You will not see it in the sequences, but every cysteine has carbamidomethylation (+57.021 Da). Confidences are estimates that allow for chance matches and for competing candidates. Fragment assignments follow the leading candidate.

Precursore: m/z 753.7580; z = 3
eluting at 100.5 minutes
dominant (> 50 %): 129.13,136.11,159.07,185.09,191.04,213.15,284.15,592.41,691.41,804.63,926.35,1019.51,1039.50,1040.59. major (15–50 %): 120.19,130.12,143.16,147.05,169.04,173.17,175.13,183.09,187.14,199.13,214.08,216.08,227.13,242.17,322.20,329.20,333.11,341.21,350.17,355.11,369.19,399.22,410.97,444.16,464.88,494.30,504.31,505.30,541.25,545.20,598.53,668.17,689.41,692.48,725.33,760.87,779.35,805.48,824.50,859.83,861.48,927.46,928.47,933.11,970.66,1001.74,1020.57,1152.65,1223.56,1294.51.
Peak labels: 147.05 y1, 333.11 y2, 505.30 y4, 592.41 y5, 691.41 y6, 804.63 y7, 1019.51 y9, 242.17 b2, 129.13 y1-18, 1223.56 b12-17, 159.07 W immonium, 692.48 y6 iso1, 805.48 y7 iso1, 1020.57 y9 iso1
Putative peptide: LKELIADSGLTVSQLVSTAWK
Probability: 99%
Could also be: none
Modifications: none
Molecular formula: C102H171N25O32
Backbone bonds with an ion: 8 of 20
Protein: Catalase-peroxidase 1 (katG1, A0R609)
Location: 463-483
Organism: Mycolicibacterium smegmatis
Residues whose order the peaks leave open: L1-K2, E3-V12, S13-Q14, T18-A19

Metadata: The sample comes from Mycolicibacterium smegmatis. Recorded for this sample: material: whole cells; medium: Middlebrook 7H9; time: mid-exponential phase (OD600 0.8); genotype: nagA deletion mutant. The enzyme used for digestion was trypsin. The mass spectrometer used for acquisition was Orbitrap Fusion. The fragment scans are low resolution (about ±0.5 m/z).